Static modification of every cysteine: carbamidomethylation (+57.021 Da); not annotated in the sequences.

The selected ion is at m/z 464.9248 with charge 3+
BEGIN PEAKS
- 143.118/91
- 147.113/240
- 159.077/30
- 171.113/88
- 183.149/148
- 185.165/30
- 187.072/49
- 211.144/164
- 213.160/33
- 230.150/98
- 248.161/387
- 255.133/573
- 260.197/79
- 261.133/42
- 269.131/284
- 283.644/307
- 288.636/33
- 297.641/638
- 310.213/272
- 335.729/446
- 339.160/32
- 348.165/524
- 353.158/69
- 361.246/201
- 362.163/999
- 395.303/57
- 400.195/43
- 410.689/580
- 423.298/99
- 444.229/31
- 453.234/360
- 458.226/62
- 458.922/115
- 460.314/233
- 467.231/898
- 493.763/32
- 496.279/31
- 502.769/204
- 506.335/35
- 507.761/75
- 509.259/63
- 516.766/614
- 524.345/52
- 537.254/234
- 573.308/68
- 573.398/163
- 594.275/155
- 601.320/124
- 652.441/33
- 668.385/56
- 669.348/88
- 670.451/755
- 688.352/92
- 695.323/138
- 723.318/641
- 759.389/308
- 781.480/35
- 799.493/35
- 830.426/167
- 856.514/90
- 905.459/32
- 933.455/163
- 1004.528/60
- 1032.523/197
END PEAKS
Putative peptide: GGREHGEPLVITK
Match confidence: 99%
Also possible: none
Mods: none
Molecular formula: C60H101N19O19
Calculated monoisotopic mass: 1391.7521 Da
Precursor error: +0.3 ppm
Intensity explained: 75%
Observed mass: 1391.753 Da
Marked peaks: 147.113 y1 | 159.077 int. GE-CO | 183.149 int. PL-CO | 185.165 int. LV-CO | 187.072 int. GE | 211.144 int. PL | 213.160 int. LV | 230.150 y2-H2O | 248.161 y2 | 269.131 b5 2+ | 288.636 b6-H2O 2+ | 297.641 b6 2+ | 310.213 int. PLV | 335.729 y6 2+ | 353.158 b7-H2O 2+ | 361.246 y3 | 362.163 b7 2+ | 400.195 b4 | 410.689 b8 2+ | 423.298 int. PLVI | 458.226 b9-H2O 2+ | 458.922 p-H2O 3+ | 460.314 y4 | 467.231 b9 2+ | 507.761 b10-H2O 2+ | 509.259 a5 | 516.766 b10 2+ | 524.345 int. PLVIT | 537.254 b5 | 573.308 b11 2+ | 573.398 y5 | 594.275 b6 | 652.441 y6-H2O | 670.451 y6 | 695.323 a7 | 723.318 b7 | 781.480 y7-H2O | 799.493 y7 | 856.514 y8 | 905.459 a9 | 933.455 b9 | 1004.528 a10 | 1032.523 b10
Likely interfering peptide: VAASPEDIK [z=2] - 171.113 b2 | 260.197 y2 | 601.320 y5 | 688.352 y6 | 759.389 y7 | 830.426 y8

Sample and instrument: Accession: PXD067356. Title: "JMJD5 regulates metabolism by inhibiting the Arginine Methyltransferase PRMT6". The study covers Homo sapiens and Mus musculus. Sample details: genotype: JMJD5 catalytically dead mutant. Digestion of the proteins employed trypsin. The instrument was Orbitrap Fusion Lumos, and the fragmentation method was HCD.